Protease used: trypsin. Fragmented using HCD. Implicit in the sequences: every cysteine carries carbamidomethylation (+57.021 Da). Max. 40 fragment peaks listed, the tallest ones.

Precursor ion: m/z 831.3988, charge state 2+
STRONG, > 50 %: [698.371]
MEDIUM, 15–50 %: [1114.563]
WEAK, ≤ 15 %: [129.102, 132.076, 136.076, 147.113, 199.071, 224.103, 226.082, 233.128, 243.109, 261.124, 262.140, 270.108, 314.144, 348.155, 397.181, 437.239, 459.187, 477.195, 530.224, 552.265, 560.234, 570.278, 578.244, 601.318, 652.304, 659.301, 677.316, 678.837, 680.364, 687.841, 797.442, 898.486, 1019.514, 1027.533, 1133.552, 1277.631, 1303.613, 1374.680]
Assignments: y1 147.113, y2 262.140, y5 601.318, y6 698.371, y7 797.442, y8 898.486, y9 1027.533, y10 1114.563, y11 1277.631, y12 1374.680, y12^2 687.841, y1-H2O 129.102, y6-H2O 680.364, y12-H2O^2 678.837, b2-H2O 199.071, b3-H2O 270.108, b5-H2O 530.224, int(PY-CO) 233.128, int(PY) 261.124, int(PYS) 348.155, int(PPLE) 437.239, int(PYSE) 477.195, int(PPLED) 552.265, int(PYSET) 578.244, int(PYSETV) 677.316, Y immonium 136.076
Leading candidate: ESAPYSETVPPLEDK
Confidence: 99%
Modified residues: none | Chemical formula: C73H112N16O28 | Theoretical neutral mass: 1660.7832 Da | Cleavages seen: 10 of 14 | Measured neutral mass: 1660.783 Da | Specificity: one end was not made by the enzyme